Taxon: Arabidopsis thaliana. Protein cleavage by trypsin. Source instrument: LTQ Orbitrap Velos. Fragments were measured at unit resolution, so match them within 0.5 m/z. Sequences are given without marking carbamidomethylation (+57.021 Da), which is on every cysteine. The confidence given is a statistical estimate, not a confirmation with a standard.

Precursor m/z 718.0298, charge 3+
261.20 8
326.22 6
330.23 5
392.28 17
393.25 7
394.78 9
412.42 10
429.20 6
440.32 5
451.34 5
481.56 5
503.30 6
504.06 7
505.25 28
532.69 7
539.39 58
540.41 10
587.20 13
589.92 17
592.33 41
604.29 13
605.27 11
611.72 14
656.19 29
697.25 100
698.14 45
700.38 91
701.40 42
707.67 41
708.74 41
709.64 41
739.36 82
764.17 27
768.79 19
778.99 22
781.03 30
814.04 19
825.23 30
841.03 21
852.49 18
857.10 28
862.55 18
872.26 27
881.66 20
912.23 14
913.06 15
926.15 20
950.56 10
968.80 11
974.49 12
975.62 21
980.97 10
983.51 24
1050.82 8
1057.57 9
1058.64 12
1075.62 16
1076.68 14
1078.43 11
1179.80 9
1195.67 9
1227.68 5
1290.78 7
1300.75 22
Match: VLNIFEEETPQIFSLCGR
ID confidence: high
Next best: none found
PTMs: only the fixed ones
Formula: C96H150N24O30S
Theoretical neutral mass: 2151.0670 Da
Intensity explained: 35%
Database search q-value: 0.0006
Measured neutral mass: 2151.068 Da
Annotated peaks: {"y3": 392.28, "b4": 440.32, "y4": 505.25, "y9++": 539.39, "b5 or b10++": 587.20, "y10++": 589.92, "y5": 592.33, "b12++": 707.67, "y6": 739.36, "b13++": 781.03, "y7": 852.49, "y14++": 857.10, "b15-H2O++": 872.26, "b8": 974.49, "b9-H2O": 1057.57, "b9": 1075.62, "y11-NH3": 1290.78, "b11": 1300.75}